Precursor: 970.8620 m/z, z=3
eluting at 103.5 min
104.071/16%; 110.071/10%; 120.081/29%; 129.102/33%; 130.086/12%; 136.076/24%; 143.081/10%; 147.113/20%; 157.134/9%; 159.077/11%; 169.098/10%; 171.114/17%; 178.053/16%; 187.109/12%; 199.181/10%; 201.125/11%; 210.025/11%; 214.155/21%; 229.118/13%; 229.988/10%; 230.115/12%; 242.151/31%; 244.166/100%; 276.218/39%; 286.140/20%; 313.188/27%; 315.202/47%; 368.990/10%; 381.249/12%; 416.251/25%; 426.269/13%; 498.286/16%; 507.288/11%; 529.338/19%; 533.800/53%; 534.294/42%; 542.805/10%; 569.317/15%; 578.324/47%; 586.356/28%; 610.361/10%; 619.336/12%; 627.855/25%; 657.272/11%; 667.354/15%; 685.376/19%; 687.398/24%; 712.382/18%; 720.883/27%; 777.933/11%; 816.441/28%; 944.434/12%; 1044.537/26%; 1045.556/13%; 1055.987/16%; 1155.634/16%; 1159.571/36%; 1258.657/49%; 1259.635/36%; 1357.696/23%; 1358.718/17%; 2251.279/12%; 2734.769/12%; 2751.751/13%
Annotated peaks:
- y1, 147.113
- y2, 244.166
- y3, 315.202
- y4, 416.251
- y5, 529.338
- y6, 586.356
- y7, 687.398
- y8, 816.441
- y10, 1044.537
- y11, 1159.571
- y12, 1258.657
- y13, 1357.696
- b2, 242.151
- b3, 313.188
- b4, 426.269
- b7, 685.376
- b12, 1155.634
- y1-H2O, 129.102
- y1-NH3, 130.086
- a2, 214.155
- internal AA, 143.081
- internal SA, 159.077
- internal AP, 169.098
- internal AV, 171.114
- internal IS, 201.125
- internal DL, 229.118
- internal SAA, 230.115
- internal AVD, 286.140
Interpretation: QLAISTALQSAAVDALVVDDLETGLTAPK (0.98)
Error: +1.5 ppm
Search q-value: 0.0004
Measured neutral mass: 2909.564 Da

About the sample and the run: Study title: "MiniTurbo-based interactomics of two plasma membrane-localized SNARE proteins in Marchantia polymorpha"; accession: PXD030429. Biological source: Marchantia polymorpha. Proteolysis: trypsin. Recorded with HCD fragmentation (instrument: Q Exactive).